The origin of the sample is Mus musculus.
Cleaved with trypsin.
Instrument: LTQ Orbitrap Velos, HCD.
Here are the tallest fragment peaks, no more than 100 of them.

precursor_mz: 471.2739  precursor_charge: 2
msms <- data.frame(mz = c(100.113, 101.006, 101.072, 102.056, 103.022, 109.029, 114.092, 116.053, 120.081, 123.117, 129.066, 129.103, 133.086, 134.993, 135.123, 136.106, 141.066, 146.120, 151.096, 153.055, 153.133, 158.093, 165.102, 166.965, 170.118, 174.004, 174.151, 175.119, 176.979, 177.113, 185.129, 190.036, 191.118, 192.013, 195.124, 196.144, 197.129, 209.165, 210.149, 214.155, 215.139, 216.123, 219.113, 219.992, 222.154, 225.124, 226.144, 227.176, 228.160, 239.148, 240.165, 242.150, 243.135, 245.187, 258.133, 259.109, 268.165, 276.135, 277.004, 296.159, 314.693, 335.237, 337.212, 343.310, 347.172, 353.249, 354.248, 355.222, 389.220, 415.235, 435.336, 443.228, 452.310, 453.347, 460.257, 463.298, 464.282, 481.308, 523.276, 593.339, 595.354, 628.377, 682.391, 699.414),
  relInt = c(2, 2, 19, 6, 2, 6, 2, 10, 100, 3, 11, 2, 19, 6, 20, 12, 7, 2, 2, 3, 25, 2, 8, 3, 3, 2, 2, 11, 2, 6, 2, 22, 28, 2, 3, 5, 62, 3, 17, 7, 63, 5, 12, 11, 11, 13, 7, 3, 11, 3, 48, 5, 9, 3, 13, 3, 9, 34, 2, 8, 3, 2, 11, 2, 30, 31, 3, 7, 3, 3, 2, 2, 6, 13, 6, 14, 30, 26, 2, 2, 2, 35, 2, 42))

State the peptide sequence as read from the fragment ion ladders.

The precursor at m/z 471.2739, charge 2+, has a neutral mass of 940.533 Da.

y ions: C-terminus first, starting mass water plus a proton (19.018):
y1 153.133: +134.115 = K(+6.02)
y2 240.165: +87.032 = S
y3 353.249: +113.084 = L/I
y4 481.308: +128.059 = Q
y5 628.377: +147.069 = F
y6 699.414: +71.037 = A
Last y ion to whole peptide (MH+): 242.13 = a gap that could be E + L/I, or K + N

These singly charged ions give only part of the sequence: {242.13}AFQLSK[Label:13C(6)]. Any L could be I.

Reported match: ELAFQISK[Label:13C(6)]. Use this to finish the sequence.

242.13 = EL (calculated 242.127)
Its calculated mass is 940.533 Da, and the precursor gives 940.533.

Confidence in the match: very high, 99%
Annotated peaks:
101.072	Imm-Q
102.056	a1
120.081	Imm-F
135.123	y1-H2O
136.106	y1-NH3
153.133	y1
185.129	int. LA
191.118	int. AF-CO
214.155	int. QI-CO
215.139	a2
219.113	int. AF
222.154	y2-H2O
225.124	b2-H2O
240.165	y2
242.150	int. QI
243.135	b2
276.135	int. FQ
296.159	b3-H2O
314.693	y5++
335.237	y3-H2O
347.172	int. AFQ
353.249	y3
389.220	int. FQI
443.228	b4-H2O
460.257	int. LAFQ
463.298	y4-H2O
464.282	y4-NH3
481.308	y4
628.377	y5
682.391	y6-NH3
699.414	y6